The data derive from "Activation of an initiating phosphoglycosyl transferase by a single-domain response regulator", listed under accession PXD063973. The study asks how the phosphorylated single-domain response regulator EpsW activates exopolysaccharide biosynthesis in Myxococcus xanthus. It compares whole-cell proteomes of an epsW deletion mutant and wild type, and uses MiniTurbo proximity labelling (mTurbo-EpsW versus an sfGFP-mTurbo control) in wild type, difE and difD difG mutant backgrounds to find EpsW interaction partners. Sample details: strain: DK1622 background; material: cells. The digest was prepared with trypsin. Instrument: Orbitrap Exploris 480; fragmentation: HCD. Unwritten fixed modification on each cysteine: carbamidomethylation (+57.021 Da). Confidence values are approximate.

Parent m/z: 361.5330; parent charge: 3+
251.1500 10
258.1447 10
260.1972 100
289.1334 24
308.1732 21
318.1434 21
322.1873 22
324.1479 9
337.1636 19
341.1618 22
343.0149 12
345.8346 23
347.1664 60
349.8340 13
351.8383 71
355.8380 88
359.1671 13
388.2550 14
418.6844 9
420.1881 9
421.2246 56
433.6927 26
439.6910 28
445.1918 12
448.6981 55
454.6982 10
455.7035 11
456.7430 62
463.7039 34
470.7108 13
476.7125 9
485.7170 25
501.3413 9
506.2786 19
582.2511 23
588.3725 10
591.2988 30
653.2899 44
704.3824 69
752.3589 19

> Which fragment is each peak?
260.1972 y2; 591.2988 y5; 704.3824 y6; 421.2246 y7(2+); 456.7430 y8(2+); 506.2786 y9(2+); 308.1732 int(VAH); 322.1873 int(AHL); 445.1918 int(LSED)

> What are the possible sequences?
AVAHLSEDLK
Confidence in the match: high, 99%